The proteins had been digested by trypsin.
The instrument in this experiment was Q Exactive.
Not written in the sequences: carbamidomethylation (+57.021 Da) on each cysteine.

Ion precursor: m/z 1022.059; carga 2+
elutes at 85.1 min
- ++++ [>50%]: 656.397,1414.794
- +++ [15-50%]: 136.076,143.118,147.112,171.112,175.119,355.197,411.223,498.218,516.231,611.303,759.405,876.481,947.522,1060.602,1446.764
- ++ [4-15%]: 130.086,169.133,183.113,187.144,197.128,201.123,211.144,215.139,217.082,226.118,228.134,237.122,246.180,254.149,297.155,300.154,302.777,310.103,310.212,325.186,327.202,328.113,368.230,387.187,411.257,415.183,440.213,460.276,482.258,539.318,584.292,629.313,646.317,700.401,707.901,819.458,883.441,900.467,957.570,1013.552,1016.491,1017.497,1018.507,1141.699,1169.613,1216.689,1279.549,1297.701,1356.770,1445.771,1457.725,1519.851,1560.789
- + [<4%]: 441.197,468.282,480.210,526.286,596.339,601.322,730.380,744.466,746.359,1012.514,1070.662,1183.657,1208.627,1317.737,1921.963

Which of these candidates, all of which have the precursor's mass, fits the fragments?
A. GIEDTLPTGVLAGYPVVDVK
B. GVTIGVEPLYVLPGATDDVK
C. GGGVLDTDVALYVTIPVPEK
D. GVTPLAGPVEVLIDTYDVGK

The answer is A, GIEDTLPTGVLAGYPVVDVK. Series b and y, matched ions: 17 for A, 2 for B, 1 for C and 5 for D.

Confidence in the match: 99%
Interpreted peaks:
130.086,y1-NH3
136.076,Imm-Y
143.118,a2
147.112,y1
169.133,internal PV-CO
171.112,b2
187.144,internal TL-CO
197.128,internal PV
211.144,internal LP
215.139,internal TL
217.082,internal DT
246.180,y2
300.154,b3
355.197,internal PTGV
387.187,a4
411.223,internal PVVD
415.183,b4
460.276,y4
468.282,internal PTGVL
498.218,b5-H2O
516.231,b5
539.318,internal PTGVLA
601.322,a6
611.303,b6-H2O
629.313,b6
656.397,y6
707.901,y14²⁺
819.458,y7
876.481,y8
947.522,y9
1060.602,y10
1216.689,y12
1317.737,y13
1414.794,y14